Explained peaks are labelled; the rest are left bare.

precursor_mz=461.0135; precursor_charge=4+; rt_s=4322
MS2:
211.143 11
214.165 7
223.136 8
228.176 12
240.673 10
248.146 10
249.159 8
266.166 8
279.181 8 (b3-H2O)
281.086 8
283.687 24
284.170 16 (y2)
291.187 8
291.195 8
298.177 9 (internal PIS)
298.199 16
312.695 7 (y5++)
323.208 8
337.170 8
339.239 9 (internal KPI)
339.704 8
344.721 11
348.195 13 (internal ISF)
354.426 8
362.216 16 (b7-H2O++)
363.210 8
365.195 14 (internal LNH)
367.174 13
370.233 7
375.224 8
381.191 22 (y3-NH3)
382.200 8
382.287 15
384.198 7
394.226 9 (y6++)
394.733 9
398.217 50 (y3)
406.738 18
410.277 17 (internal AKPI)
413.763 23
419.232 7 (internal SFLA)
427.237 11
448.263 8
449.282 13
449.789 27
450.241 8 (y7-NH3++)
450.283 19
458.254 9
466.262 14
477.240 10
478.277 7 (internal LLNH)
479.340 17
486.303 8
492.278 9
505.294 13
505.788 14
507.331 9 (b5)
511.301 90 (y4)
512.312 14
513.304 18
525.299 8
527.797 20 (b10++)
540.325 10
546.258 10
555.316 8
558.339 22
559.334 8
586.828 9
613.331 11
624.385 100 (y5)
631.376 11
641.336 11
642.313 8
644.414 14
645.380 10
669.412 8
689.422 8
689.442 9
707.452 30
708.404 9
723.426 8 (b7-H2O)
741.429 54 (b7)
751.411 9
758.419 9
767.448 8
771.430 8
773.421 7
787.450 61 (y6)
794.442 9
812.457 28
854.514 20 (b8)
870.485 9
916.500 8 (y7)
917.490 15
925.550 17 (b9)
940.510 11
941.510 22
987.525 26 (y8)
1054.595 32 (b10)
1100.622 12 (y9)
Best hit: PAKPISFLAEYLLNHK (confidence 99%)
Modifications: none; Chemical formula: C88H137N21O22; Calculated monoisotopic mass: 1840.0247 Da; Error: +0.1 ppm; Explained intensity: 44%; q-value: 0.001; Precursor neutral mass: 1840.025 Da

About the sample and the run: Source species: Adineta vaga. Proteolysis was carried out with trypsin. Instrument: timsTOF Pro.